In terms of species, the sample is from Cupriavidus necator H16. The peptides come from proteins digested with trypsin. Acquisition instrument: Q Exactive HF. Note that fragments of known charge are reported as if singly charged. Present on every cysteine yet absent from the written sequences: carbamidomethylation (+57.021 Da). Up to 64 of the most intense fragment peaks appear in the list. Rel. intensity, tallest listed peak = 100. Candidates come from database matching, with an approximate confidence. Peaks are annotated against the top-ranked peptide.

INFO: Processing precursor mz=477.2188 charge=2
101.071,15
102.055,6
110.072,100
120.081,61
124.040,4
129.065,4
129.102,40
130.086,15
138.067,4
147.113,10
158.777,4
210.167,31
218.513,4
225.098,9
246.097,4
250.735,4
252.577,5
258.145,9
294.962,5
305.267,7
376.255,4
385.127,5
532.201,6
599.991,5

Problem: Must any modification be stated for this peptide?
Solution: No, there is none to report.

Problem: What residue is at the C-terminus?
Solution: K = lysine.

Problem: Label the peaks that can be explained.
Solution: immonium Q 101.071; immonium H 110.072; immonium F 120.081; y1-H2O 129.102; y1-NH3 130.086; y1 147.113; b2 225.098; y2-NH3 258.145; b3 385.127; b4 532.201

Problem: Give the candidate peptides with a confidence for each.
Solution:
- HSCFFQK, probability 95%

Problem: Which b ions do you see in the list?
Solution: b2, b3 and b4.

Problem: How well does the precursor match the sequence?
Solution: The m/z calculates to 477.2185, so the error is +0.6 ppm.